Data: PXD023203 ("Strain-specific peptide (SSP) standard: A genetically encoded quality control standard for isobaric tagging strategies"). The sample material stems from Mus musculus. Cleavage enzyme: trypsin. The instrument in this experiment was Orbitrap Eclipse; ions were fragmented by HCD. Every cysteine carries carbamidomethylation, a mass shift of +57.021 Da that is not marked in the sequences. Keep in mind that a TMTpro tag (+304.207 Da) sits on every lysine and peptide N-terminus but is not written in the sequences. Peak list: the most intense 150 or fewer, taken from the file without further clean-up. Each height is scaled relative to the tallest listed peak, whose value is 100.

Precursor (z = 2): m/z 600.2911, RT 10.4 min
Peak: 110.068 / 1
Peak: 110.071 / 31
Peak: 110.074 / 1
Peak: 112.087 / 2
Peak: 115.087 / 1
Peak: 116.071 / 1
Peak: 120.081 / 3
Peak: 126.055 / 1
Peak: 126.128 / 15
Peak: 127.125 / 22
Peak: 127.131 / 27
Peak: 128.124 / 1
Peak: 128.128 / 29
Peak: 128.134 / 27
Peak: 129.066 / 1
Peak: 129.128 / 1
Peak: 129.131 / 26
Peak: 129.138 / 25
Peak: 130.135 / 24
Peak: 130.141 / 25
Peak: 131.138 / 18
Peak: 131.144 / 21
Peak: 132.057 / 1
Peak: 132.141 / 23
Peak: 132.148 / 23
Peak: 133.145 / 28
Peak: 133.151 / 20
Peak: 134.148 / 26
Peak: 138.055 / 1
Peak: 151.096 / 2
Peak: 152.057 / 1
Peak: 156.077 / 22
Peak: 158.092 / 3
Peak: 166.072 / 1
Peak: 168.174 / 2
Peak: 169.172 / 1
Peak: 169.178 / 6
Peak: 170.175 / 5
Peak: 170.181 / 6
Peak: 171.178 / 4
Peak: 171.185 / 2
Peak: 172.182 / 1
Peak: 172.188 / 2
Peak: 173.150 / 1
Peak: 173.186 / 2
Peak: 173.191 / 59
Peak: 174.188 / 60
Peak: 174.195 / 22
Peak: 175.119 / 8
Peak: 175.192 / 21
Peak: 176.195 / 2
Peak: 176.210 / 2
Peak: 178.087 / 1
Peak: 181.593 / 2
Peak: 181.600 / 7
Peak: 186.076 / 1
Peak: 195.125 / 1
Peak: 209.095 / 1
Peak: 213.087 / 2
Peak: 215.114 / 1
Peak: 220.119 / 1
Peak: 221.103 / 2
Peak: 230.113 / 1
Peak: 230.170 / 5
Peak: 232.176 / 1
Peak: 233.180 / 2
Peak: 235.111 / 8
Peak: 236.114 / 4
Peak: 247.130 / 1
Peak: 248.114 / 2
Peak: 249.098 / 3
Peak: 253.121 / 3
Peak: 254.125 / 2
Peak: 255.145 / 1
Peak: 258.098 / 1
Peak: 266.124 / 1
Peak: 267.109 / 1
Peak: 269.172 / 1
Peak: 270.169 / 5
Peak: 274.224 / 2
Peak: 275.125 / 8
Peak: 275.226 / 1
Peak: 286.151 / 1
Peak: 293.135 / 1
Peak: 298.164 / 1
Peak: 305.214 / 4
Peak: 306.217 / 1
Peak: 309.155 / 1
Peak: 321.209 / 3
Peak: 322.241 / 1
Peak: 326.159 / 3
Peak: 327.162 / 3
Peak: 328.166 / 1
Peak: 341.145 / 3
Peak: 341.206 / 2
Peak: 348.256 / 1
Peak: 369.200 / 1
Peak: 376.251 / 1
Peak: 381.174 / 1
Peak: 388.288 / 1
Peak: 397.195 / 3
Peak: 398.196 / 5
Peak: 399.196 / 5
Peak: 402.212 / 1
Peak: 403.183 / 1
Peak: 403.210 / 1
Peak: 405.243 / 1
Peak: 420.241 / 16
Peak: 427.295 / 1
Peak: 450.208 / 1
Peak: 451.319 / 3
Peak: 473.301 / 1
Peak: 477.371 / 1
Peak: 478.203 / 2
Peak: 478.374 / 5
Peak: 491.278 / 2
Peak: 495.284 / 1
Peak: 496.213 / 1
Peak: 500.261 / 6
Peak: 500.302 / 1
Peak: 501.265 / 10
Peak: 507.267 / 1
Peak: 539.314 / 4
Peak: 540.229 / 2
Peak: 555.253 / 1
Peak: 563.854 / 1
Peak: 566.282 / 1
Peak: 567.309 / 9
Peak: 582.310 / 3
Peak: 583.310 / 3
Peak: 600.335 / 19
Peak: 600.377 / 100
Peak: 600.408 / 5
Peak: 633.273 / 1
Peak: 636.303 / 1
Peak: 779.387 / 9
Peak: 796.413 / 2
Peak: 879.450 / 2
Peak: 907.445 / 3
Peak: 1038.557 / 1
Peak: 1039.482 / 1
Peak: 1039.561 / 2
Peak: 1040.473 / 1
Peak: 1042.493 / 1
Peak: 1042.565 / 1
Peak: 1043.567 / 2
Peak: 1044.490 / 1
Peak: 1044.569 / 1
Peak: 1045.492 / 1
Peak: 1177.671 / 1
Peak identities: 156.077 (y1 +H) | 293.135 (y2 +H) | 633.273 (y5 +PDQ) | 420.241 (b1 +D) | 567.309 (b2 +F) | 779.387 (b4 +PD) | 907.445 (b5 +Q) | 275.125 (y2-18) | 403.183 (y3-18) | 539.314 (a2) | 879.450 (a5) | 341.145 (internal PDQ) | 478.203 (internal PDQH) | 110.071 (imm H) | 120.081 (imm F) | 305.214 (tag ion) | 126.128 (reporter ion) | 127.125 (reporter ion) | 127.131 (reporter ion) | 128.124 (reporter ion) | 128.128 (reporter ion) | 128.134 (reporter ion) | 129.128 (reporter ion) | 129.131 (reporter ion) | 129.138 (reporter ion) | 130.135 (reporter ion) | 130.141 (reporter ion) | 131.138 (reporter ion) | 131.144 (reporter ion) | 132.141 (reporter ion) | 132.148 (reporter ion) | 133.145 (reporter ion) | 133.151 (reporter ion) | 134.148 (reporter ion) | 306.217 (tag ion iso1)
Best match: DFPDQHH [very likely]
Modified residues: only the fixed ones | Elemental formula: C47[13C]7H75N13[15N]2O16 | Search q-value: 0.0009 | Protein: NADH dehydrogenase [ubiquinone] 1 beta subcomplex subunit 6 (Ndufb6, Q3UIU2) | Species: Mus musculus | Precursor neutral mass: 1198.568 Da